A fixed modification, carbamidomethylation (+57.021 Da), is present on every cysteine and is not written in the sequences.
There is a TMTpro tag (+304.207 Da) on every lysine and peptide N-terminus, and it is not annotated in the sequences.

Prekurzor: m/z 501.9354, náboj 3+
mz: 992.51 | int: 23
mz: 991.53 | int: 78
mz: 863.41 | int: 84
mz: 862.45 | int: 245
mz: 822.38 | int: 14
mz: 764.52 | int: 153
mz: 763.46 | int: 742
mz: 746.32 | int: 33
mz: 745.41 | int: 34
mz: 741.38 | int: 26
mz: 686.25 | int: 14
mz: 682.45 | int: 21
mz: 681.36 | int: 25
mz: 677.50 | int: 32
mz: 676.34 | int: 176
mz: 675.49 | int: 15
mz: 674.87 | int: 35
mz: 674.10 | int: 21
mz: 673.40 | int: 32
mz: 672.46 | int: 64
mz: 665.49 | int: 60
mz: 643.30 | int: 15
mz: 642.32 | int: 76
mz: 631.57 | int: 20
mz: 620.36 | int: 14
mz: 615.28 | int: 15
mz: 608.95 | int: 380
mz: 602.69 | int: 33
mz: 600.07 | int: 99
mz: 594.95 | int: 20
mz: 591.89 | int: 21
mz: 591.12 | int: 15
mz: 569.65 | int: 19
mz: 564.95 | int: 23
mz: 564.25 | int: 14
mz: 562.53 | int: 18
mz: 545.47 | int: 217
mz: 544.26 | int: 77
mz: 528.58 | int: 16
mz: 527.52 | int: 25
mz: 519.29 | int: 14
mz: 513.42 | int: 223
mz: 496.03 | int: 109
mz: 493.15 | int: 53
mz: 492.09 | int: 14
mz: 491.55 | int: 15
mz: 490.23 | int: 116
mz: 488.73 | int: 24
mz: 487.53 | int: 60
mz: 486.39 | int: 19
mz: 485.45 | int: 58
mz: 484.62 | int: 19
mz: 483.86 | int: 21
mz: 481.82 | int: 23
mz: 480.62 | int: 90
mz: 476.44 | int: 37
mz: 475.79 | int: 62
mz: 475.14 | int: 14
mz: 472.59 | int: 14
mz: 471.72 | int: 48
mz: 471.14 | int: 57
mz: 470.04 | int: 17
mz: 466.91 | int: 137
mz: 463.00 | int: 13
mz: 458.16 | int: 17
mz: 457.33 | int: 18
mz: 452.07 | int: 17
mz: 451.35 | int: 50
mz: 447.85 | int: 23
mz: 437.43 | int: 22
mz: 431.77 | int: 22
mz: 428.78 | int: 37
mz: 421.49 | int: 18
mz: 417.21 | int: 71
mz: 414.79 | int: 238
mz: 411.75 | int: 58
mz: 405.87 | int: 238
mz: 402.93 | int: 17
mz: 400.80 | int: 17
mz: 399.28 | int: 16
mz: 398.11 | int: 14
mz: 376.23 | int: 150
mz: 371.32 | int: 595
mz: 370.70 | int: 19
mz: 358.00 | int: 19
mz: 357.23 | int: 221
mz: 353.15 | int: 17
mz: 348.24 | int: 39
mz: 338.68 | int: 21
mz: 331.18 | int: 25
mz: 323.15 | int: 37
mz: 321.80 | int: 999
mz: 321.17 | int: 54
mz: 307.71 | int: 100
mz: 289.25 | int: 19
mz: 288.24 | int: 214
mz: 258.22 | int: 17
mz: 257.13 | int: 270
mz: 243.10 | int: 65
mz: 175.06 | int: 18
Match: AHEVSMQELR
Assignment confidence: 0.99
Modified residues: only the fixed ones | Molecular formula: C57[13C]7H107N17[15N]2O20S | Theoretical neutral mass: 1502.7836 Da | Error: +0.5 ppm | Bonds covered: 9 of 9 | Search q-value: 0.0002 | From protein: Myosin-14 (Myh14, Q6URW6) | Protein positions: 1210-1219 | Protein's organism: Mus musculus | Stretches of unproven order: none
Fragment ions:
* 257.13 = b2(2+)
* 288.24 = y2
* 321.80 = b3(2+)
* 338.68 = y5(2+)
* 348.24 = a1
* 371.32 = b4(2+)
* 376.23 = b1
* 405.87 = b5-H2O(2+)
* 414.79 = b5(2+)
* 417.21 = y3
* 431.77 = y7(2+)
* 480.62 = b6(2+)
* 485.45 = a2
* 513.42 = b2
* 545.47 = y4
* 564.95 = y9(2+)
* 600.07 = b8-H2O(2+)
* 608.95 = b8(2+)
* 642.32 = b3
* 643.30 = b3 iso1
* 665.49 = b9(2+)
* 676.34 = y5
* 677.50 = y5 iso1
* 741.38 = b4
* 763.46 = y6
* 764.52 = y6 iso1
* 862.45 = y7
* 863.41 = y7 iso1
* 991.53 = y8
* 992.51 = y8 iso1

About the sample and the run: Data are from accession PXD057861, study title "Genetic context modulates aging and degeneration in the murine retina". The sample is from Mus musculus. The sample: material: retina; mixed conditions: nine mouse strains at 4, 12 and 18 months, both sexes, plus pooled carrier channel. Digest: trypsin. The instrument in this experiment was Orbitrap Eclipse; ions were fragmented by CID. Fragments were measured at unit resolution, so match them within 0.5 m/z.